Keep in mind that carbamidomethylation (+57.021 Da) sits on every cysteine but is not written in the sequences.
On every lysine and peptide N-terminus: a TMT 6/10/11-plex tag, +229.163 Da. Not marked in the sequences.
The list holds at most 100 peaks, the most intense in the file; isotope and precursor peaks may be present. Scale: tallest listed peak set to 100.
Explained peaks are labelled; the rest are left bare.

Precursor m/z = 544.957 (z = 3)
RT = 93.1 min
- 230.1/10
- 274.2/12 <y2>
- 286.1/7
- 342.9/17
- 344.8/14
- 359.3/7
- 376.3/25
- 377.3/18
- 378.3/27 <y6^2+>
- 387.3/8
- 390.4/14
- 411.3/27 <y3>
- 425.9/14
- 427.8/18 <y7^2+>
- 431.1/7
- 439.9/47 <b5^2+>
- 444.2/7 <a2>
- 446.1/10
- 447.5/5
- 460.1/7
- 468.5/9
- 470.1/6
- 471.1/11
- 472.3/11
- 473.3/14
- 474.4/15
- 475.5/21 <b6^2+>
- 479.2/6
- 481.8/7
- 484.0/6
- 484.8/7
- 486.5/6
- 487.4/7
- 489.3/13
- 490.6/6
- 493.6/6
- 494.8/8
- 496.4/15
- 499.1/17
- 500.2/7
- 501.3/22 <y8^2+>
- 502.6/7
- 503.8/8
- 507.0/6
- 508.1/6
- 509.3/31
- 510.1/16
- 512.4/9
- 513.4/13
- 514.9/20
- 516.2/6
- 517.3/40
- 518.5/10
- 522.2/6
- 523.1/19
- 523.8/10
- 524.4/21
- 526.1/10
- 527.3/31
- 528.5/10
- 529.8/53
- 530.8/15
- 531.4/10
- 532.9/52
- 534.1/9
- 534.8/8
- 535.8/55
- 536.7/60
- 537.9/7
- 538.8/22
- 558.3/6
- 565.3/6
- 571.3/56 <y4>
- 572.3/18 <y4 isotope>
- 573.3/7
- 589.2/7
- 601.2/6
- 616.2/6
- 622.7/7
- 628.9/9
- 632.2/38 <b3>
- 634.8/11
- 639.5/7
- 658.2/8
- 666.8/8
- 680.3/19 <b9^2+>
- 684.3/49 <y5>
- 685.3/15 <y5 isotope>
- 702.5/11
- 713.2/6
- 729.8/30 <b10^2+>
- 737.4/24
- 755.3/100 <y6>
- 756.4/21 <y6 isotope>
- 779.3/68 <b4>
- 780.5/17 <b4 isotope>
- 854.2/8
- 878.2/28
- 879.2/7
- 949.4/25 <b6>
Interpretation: ELCFVALCHVR
Confidence: confident, 99%
Also possible: n/a
Modifications: only the fixed ones
Calculated mass: 1631.8479 Da
Intensity explained: 37%
Protein's organism: Homo sapiens
Observed mass: 1631.849 Da
Order taken from the database: E1-C3

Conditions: Organism(s): Homo sapiens. Recorded for this sample: run type: fraction series; material: hiPSC-derived pancreatic endocrine cells and adult pancreatic islets (mixed in TMT pool); extract: basic pH reversed-phase peptide fraction. Enzyme used for proteolysis: trypsin. Data were collected with CID fragmentation on Orbitrap Fusion. Fragments were measured at unit resolution, so match them within 0.5 m/z.